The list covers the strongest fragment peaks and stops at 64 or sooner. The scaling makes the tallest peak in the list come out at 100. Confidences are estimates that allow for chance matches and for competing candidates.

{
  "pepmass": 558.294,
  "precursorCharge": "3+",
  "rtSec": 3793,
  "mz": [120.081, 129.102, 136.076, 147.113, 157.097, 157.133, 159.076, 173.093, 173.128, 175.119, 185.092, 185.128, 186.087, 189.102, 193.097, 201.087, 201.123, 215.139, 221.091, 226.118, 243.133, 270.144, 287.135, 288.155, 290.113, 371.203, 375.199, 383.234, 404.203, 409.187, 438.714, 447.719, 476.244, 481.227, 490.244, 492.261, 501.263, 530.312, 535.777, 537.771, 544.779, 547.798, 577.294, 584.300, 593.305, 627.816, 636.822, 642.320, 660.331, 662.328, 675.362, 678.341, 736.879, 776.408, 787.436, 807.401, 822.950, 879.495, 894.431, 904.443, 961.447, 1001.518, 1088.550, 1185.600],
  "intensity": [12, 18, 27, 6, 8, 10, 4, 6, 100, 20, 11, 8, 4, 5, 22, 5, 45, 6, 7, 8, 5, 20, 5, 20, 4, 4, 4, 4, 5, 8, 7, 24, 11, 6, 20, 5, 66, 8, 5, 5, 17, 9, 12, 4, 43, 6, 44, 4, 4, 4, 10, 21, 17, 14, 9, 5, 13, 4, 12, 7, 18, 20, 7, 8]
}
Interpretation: SLSLSPSPQTGKPSMR (firm)
Molecular formula: C70H121N21O24S; Bonds covered: 10 of 15; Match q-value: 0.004; Protein match: Sperm-associated antigen 5 (SPAG5, Q96R06); Residues: 8-23; Species: Homo sapiens; Precursor neutral mass: 1671.860 Da; Cleavage: one end was not made by the enzyme
Marked peaks: a2 173.128, y9^2+ 501.263, b2 201.123, y12^2+ 636.822, y11^2+ 593.305, y1 175.119, b3 288.155, y4 490.244, b3-H2O 270.144, y9 1001.518, y14^2+ 736.879, y10^2+ 544.779, y7 776.408, SP internal 185.092, y6 675.362, y11 1185.600, SP-CO internal 157.097, PQ internal 226.118, y10 1088.550, y12-H2O^2+ 627.816, QTG internal 287.135, y9-H2O^2+ 492.261, y10-H2O^2+ 535.777, y11-H2O^2+ 584.300, TG internal 159.076

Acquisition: The study's record names Homo sapiens and Mus musculus. Peptides were generated by digestion with trypsin. The measurements were made on Q Exactive.